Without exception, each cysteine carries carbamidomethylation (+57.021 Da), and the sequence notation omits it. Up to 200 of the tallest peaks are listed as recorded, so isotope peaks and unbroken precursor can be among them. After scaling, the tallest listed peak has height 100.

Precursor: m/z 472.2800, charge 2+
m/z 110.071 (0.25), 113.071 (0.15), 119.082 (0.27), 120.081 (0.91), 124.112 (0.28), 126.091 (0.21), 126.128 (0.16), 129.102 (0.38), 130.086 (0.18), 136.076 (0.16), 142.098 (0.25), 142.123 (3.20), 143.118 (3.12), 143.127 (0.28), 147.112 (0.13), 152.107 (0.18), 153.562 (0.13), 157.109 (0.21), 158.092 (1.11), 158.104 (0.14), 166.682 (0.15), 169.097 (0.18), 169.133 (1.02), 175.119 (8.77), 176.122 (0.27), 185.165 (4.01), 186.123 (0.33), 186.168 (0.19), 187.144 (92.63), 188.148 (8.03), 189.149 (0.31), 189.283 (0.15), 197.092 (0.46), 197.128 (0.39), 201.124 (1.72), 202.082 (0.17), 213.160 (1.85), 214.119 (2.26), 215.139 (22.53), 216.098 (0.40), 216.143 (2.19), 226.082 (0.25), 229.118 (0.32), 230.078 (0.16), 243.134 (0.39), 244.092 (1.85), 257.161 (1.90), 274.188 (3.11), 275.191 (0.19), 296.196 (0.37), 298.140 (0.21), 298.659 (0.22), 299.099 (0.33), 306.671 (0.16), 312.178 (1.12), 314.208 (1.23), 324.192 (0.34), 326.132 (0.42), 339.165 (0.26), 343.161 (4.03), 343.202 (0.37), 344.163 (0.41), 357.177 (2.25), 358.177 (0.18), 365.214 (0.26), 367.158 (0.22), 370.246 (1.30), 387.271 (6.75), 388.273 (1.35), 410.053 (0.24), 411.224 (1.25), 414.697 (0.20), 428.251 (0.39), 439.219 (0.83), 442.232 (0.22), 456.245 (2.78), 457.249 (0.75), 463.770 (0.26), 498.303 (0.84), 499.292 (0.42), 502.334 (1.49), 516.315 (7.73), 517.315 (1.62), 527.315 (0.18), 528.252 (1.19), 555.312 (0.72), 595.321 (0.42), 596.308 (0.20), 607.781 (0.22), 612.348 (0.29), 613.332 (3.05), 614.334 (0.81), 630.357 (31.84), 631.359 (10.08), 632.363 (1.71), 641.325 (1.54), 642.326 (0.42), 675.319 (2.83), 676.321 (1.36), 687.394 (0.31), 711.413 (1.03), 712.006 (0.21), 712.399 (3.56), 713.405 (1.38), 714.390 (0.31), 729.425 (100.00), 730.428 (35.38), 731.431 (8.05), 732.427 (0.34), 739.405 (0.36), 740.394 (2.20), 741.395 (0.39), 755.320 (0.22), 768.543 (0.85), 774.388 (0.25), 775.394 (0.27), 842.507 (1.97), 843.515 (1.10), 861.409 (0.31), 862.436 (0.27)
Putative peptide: TIVNELVR 99%
Monoisotopic mass: 942.5498 Da | Matched intensity: 91% | Protein's organism: Homo sapiens | Measured neutral mass: 942.545 Da | Order not shown by the fragments: none
Peaks accounted for: 157.109 y1-H2O+, 158.092 y1-NH3+, 175.119 y1+, 176.122 y1+ iso1, 185.165 internal IV-CO, 186.123 internal VN-CO, 186.168 internal IV-CO iso1, 187.144 a2+, 188.148 a2+ iso1, 189.149 a2+ iso2, 197.128 b2-H2O+, 213.160 internal IV, 214.119 internal VN, 215.139 b2+, 216.098 internal NE-CO, 216.143 b2+ iso1, 226.082 internal NE-H2O, 243.134 internal EL, 244.092 internal NE, 257.161 y2-NH3+, 274.188 y2+, 275.191 y2+ iso1, 296.196 b3-H2O+, 314.208 b3+, 339.165 internal NEL-H2O, 343.161 internal VNE, 344.163 internal VNE iso1, 357.177 internal NEL, 358.177 internal NEL iso1, 365.214 y6++, 370.246 y3-NH3+, 387.271 y3+, 388.273 y3+ iso1, 411.224 b4-NH3+, 428.251 b4+, 456.245 internal IVNE, 457.249 internal IVNE iso1, 463.770 prec-NH3++, 498.303 y4-H2O+, 499.292 y4-NH3+, 516.315 y4+, 517.315 y4+ iso1, 612.348 y5-H2O+, 613.332 y5-NH3+, 614.334 y5-NH3+ iso1, 630.357 y5+, 631.359 y5+ iso1, 632.363 y5+ iso2, 711.413 y6-H2O+, 712.399 y6-NH3+, 713.405 y6-NH3+ iso1, 729.425 y6+, 730.428 y6+ iso1, 731.431 y6+ iso2, 842.507 y7+, 843.515 y7+ iso1

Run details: Species: Homo sapiens. Peptide fragmentation: HCD.